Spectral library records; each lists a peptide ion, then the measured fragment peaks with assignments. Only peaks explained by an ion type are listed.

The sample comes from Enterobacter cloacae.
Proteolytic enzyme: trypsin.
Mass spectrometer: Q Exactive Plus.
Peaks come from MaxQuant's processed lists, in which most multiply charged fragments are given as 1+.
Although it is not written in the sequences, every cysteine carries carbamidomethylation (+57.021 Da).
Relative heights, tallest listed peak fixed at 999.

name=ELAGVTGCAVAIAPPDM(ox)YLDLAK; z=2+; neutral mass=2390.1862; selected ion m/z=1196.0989
     mass       int       ion
  215.140        20        a2
  218.150        32        y2
  296.161        23    b3-H2O
  353.184        28    b4-H2O
  371.193        33        b4
  390.143        23 int(TGCA)
  442.269        47        a5
  446.266        20        y4
  452.253        31    b5-H2O
  470.264        30        b5
  553.301        75    b6-H2O
  571.309        28        b6
  610.327        21    b7-H2O
  733.324        43 int(PPDM(ox)YL)
  770.357        39    b8-H2O
  788.375        21        b8
  859.405        74        b9
  869.452        81        y7
  940.462        39   b10-H2O
  958.472        64       b10
  984.478        27        y8
 1011.503        31   b11-H2O
 1029.511        97       b11
 1081.520        38        y9
 1114.580       533 y10-CH4SO
 1160.570        75   y10-H2O
 1178.580       999       y10
 1185.621       212 y11-CH4SO
 1249.615       459       y11
 1298.707        25 y12-CH4SO
 1362.706       120       y12
 1369.741       148 y13-CH4SO
 1433.731       248       y13
 1532.809        40       y14
 1603.833        41       y15
 1857.943        36 y18-CH4SO
 1921.930        23       y18
Conf.: firm, 99%

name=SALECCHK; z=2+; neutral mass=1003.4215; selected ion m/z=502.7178
     mass       int       ion
   84.082       106 imm. K-NH3
   86.097       920  imm. L/I
  102.055        22    imm. E
  110.072        65    imm. H
  129.103       145    y1-H2O
  130.086        36    y1-NH3
  131.082       769        a2
  147.113        89        y1
  157.134       106 int(AL-CO)
  159.077       483        b2
  185.129        42   int(AL)
  215.139       107 int(LE-CO)
  243.134       113   int(LE)
  266.161        75    y2-H2O
  272.160        92        b3
  284.172       142        y2
  298.097        25   int(CH)
  444.203       100        y3
  458.128        33  int(CCH)
  493.714        28 precursor-H2O++
  586.222        37    y4-H2O
  587.167        71 int(ECCH)
  604.235       427        y4
  715.265       333    y5-H2O
  733.277       717        y5
  846.360       999        y6
  917.396       164        y7
 1004.425       284 precursor
Conf.: firm, 99%

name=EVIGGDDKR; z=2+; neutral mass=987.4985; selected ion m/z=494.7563
     mass       int       ion
   72.082       111    imm. V
   84.045        60 imm. E-H2O
   84.082       294 imm. K-NH3
   86.097       652  imm. L/I
  102.056        36        a1
  143.118        21 int(IG-CO)
  158.093        18    y1-NH3
  171.114        23   int(IG)
  175.120       248        y1
  201.124       545        a2
  211.109        57    b2-H2O
  229.119       245        b2
  295.649        20      y5++
  303.215       360        y2
  324.193        20    b3-H2O
  343.160        31 int(IGGD)
  418.241        39        y3
  533.269        36        y4
  590.291        59        y5
  647.314       999        y6
  760.395       478        y7
Conf.: firm, 99%

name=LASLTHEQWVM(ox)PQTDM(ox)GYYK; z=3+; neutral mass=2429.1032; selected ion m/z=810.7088
     mass       int       ion
  185.129       196        b2
  310.178        57        y2
  533.773        79      b9++
  551.235        41  y9-NH3++
  623.358        57        b6
  677.297        78        y5
  752.393        83        b7
  829.380        73  y7-CH4SO
  862.438        51    b8-H2O
  880.458       344        b8
  893.377       179        y7
 1038.535       104        a9
 1054.488       521  y9-CH4SO
 1066.530       444        b9
 1118.485       999        y9
 1165.604       209       b10
 1201.526        59 y10-CH4SO
 1312.646       121       b11
Conf.: firm, 99%